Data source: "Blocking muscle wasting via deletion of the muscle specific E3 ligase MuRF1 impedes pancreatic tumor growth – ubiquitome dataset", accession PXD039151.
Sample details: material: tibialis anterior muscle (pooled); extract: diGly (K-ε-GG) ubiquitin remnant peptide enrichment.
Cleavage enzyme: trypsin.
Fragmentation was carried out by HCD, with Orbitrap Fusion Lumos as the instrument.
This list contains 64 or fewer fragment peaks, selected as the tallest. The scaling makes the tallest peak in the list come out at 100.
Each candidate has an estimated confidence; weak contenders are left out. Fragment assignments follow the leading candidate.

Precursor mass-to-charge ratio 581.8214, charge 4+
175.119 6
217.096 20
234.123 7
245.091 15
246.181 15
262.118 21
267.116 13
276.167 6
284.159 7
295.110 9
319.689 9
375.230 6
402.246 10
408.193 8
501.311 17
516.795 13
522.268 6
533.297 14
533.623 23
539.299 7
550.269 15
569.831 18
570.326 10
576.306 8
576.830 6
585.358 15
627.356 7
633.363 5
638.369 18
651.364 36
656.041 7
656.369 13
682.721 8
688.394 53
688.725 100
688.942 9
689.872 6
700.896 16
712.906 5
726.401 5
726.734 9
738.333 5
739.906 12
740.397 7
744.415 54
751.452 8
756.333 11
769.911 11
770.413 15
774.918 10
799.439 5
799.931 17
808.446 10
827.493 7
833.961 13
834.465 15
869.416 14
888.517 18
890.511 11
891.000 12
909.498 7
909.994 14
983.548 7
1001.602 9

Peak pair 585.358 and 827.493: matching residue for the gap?
The residue mass of lysine (K) with a diglycine remnant of ubiquitin is 242.138, which matches the gap of 242.135.

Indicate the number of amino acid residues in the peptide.
Length: 20 residues.

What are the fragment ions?
| m/z | ion |
|---|---|
| 246.18 | y2 |
| 375.23 | y3 |
| 585.36 | y5 |
| 827.49 | y6 |
| 533.30 | y8^2 |
| 576.83 | y9^2 |
| 633.36 | y10^2 |
| 769.91 | y13^2 |
| 833.96 | y14^2 |
| 890.51 | y15^2 |
| 983.55 | y17^2 |
| 656.04 | y17^3 |
| 688.39 | y18^3 |
| 726.40 | y19^3 |
| 262.12 | b2 |
| 726.73 | b19^3 |
| 245.09 | b2-NH3 |
| 740.40 | b14-H2O^2 |
| 909.99 | b16-H2O^2 |
| 234.12 | a2 |
| 284.16 | int PSV |
| 688.73 | y18^3+i |
| 770.41 | y13^2+i |
| 834.47 | y14^2+i |

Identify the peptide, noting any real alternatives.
{"FNPSVLKDSALSTHK(gg)PIEVK": 0.99}

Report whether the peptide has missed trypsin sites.
Yes, 1; the enzyme did not cut after K7.

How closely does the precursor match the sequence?
With a calculated m/z of 581.8207, the error comes to +1.2 ppm.